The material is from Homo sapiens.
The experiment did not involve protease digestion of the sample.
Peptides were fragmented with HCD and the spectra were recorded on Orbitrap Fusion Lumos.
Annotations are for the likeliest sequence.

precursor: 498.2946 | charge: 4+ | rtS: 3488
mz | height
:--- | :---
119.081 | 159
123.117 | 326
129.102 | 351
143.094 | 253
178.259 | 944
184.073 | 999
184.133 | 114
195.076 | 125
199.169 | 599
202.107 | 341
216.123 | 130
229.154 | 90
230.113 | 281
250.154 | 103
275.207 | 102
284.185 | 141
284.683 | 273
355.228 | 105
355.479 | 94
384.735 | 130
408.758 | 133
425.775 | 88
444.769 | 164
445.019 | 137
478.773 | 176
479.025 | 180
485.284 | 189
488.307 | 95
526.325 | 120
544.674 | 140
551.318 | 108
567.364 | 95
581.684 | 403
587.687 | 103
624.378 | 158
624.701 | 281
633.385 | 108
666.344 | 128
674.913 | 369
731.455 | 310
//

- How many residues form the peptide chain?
  17 residues in total.

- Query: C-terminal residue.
  It is lysine (K).

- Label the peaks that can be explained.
  674.913 y11(2+), 129.102 y1-H2O, 731.455 y12(2+), 230.113 b2, 544.674 y14(3+), 408.758 y14(4+), 666.344 y5, 551.318 y4, 587.687 y15(3+), 275.207 y2

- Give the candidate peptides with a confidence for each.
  {"TQEGIITVKKLLDFEKK": "99%"}